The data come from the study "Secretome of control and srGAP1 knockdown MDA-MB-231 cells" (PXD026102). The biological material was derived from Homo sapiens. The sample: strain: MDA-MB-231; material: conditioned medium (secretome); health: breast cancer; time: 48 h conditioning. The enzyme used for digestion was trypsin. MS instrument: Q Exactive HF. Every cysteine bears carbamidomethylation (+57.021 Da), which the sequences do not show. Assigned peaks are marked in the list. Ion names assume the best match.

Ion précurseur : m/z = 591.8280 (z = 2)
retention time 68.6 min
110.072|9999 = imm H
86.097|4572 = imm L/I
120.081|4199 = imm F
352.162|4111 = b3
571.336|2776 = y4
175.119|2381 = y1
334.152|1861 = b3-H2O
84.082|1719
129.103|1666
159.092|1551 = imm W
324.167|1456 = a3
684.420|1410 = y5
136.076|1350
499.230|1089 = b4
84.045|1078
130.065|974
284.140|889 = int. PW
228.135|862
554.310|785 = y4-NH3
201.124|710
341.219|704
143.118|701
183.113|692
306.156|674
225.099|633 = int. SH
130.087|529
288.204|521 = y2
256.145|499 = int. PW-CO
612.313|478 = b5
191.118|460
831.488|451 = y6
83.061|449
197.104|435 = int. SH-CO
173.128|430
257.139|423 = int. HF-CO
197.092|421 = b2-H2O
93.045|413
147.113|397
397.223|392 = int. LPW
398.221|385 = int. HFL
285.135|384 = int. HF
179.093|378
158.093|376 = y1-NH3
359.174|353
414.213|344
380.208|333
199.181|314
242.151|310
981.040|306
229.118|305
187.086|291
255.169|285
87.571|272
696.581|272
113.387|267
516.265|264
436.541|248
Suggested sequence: (fo)-VSHFLPWIR [low]; VS(fo)HFLPWIR [very low]
Species: Homo sapiens; Neutral mass: 1181.641 Da